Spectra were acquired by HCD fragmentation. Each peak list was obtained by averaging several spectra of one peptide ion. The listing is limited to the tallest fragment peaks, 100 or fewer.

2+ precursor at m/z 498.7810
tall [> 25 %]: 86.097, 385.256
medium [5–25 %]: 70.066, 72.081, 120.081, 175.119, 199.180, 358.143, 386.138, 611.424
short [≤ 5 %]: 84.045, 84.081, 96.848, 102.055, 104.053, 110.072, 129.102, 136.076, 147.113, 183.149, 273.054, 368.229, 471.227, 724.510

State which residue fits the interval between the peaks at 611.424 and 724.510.
The residue matching the gap of 113.086 is leucine or isoleucine (L/I), residue mass 113.084.

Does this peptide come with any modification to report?
Yes, this peptide has cyclised carbamidomethylation on C1.

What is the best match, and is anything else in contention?
C(pyrocam)ELLIPIR
Conf.: secure
Alternatives: none

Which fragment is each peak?
m/z 86.097: immonium L/I
m/z 385.256: y3
m/z 386.138: b3
m/z 175.119: y1
m/z 611.424: y5
m/z 70.066: immonium P
m/z 358.143: a3
m/z 368.229: y3-NH3
m/z 84.045: immonium E-H2O
m/z 102.055: immonium E
m/z 273.054: b2
m/z 724.510: y6

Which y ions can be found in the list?
y1, y3, y5 and y6.

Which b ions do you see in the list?
b2 and b3.

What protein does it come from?
Right origin-binding protein (rob, P0ACI0), residues 281 to 288.